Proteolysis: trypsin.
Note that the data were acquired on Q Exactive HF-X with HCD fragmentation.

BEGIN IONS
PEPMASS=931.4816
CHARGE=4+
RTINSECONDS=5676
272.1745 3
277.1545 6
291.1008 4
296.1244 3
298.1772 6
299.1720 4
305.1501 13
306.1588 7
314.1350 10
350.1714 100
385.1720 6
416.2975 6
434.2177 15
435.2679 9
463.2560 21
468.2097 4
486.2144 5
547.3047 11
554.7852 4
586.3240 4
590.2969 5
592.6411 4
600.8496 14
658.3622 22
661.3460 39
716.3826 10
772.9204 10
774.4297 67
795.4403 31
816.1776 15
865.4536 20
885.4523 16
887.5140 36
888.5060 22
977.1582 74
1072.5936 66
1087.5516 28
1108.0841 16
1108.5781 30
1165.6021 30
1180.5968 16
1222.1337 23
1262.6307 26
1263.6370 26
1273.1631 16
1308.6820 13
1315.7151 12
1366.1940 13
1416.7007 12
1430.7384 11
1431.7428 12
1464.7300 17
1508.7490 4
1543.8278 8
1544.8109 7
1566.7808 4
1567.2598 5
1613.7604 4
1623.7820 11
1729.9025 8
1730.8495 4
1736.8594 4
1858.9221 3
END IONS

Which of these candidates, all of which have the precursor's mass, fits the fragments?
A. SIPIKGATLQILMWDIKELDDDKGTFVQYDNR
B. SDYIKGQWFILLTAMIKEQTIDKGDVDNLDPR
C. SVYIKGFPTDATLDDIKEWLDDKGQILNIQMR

C fits best. Series b and y, matched ions: 1 for A, 1 for B and 30 for C.

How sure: high, 99%
Ions assigned: 350.1714 is b3 | 774.4297 is y6 | 1072.5936 is y9 | 661.3460 is y5 | 887.5140 is y7 | 795.4403 is b7 | 1108.5781 is b10 | 1165.6021 is y19^2 | 1087.5516 is y28^3 | 1263.6370 is b12-NH3 | 1262.6307 is b12-H2O | 1222.1337 is y20^2 | 658.3622 is y11^2 | 463.2560 is b4 | 865.4536 is y14^2 | 1464.7300 is y25^2 | 1108.0841 is y18^2 | 434.2177 is y3 | 600.8496 is y10^2 | 1315.7151 is y11 | 1431.7428 is y12 13C | 547.3047 is y4 | 1430.7384 is y12 | 1623.7820 is b15 | 314.1350 is int(PTD) | 1729.9025 is y14 | 1543.8278 is y13 | 306.1588 is y2 | 277.1545 is int(YI) | 385.1720 is int(PTDA) | 590.2969 is b11^2 | 299.1720 is int(GQI) | 554.7852 is b10^2 | 1566.7808 is y27^2 | 1736.8594 is b16 | 1508.7490 is b14 | 1858.9221 is y15 | 296.1244 is int(PTD-H2O)